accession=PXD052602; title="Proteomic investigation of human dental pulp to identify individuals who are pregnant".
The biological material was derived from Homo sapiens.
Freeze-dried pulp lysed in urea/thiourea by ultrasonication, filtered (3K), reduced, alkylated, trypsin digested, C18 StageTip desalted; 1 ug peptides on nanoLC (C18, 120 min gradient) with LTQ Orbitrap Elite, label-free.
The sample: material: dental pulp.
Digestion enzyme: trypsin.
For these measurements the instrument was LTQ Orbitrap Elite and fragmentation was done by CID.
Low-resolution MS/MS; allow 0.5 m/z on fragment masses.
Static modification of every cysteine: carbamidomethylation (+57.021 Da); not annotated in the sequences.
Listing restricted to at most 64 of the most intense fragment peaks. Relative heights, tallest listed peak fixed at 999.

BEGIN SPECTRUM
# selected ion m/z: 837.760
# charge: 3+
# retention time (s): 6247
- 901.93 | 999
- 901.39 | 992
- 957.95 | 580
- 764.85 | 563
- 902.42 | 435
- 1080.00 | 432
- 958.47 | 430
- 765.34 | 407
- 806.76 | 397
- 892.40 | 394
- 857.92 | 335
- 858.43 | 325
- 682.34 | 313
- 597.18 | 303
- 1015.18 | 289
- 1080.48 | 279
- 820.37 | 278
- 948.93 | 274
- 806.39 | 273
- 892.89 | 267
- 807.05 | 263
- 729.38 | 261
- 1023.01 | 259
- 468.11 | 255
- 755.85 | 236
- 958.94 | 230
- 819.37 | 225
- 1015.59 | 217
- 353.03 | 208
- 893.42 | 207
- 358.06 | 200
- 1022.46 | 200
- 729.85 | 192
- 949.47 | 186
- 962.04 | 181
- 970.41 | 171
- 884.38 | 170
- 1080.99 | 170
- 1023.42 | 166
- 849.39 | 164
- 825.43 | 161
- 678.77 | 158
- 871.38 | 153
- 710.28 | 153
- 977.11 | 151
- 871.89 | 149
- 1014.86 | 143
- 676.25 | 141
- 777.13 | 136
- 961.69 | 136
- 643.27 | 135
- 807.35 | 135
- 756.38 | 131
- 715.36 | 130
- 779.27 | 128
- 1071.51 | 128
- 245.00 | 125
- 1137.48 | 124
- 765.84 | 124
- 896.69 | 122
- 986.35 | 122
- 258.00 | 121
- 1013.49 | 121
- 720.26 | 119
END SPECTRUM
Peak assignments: y16++ (901.93), y17++ (957.95), y14++ (764.85), y19++ (1080.00), y15++ (857.92), y18+++ or a6 (682.34), b5 (597.18), y13++ (729.38), y18++ (1023.01), b4 (468.11), b3 (353.03), y12++ (678.77), b6 (710.28), y11++ (643.27), b7-H2O (779.27), b10-H2O (1137.48)
Assignment: [-17.0265]-QQLDELSWATALAEGERDALRR (confidence 90%)
Mods: cyclisation to pyroglutamate on the N-terminus; Bond coverage: 9 of 21; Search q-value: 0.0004; Residues whose order the peaks leave open: Q1-L3, L12-R22